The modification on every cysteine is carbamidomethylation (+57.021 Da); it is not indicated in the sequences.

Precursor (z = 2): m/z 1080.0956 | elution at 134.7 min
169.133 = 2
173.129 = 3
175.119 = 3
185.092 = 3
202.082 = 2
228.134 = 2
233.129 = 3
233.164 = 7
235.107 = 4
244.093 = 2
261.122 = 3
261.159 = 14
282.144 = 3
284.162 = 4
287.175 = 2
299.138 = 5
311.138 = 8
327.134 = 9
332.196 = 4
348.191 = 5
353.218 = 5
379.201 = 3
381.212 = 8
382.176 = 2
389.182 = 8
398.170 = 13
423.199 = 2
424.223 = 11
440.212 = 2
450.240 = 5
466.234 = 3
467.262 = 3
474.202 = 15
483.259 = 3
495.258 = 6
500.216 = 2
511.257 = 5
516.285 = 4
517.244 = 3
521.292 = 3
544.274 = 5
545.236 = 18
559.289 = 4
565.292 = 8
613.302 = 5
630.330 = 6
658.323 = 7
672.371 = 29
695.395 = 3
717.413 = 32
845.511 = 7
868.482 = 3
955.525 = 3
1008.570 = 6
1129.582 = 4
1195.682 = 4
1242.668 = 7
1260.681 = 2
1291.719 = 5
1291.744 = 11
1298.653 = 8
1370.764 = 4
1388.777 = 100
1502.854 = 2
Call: IFYYAIPPSVYKPVSSSIK (confidence 98%)
PTMs: none; Monoisotopic mass: 2158.1714 Da; Mass error: +2.4 ppm; Share of listed intensity explained: 71%; Cleavages seen: 9 of 18; From protein: Glucose-6-phosphate 1-dehydrogenase (A0A5K4F9P4); Location: 132-150; Organism: Schistosoma mansoni; Measured neutral mass: 2158.177 Da
Marked peaks:
| m/z | ion |
|---|---|
| 185.092 | internal-PS |
| 233.164 | a2 |
| 235.107 | internal-YA |
| 261.159 | b2 |
| 282.144 | internal-PPS |
| 284.162 | internal-PSV |
| 299.138 | internal-YY-CO |
| 311.138 | internal-FY |
| 327.134 | internal-YY |
| 348.191 | internal-YAI |
| 381.212 | internal-PPSV |
| 398.170 | internal-YYA |
| 424.223 | b3 |
| 474.202 | internal-FYY |
| 511.257 | internal-YYAI |
| 521.292 | y5 |
| 544.274 | internal-PPSVY |
| 545.236 | internal-FYYA |
| 630.330 | a5 |
| 658.323 | b5 |
| 672.371 | internal-PPSVYK |
| 717.413 | y7 |
| 845.511 | y8 |
| 868.482 | y16++ |
| 1008.570 | y9 |
| 1291.719 | y12 |
| 1370.764 | y13-H2O |
| 1388.777 | y13 |

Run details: The sample under study is from Schistosoma mansoni. Proteins were digested with trypsin.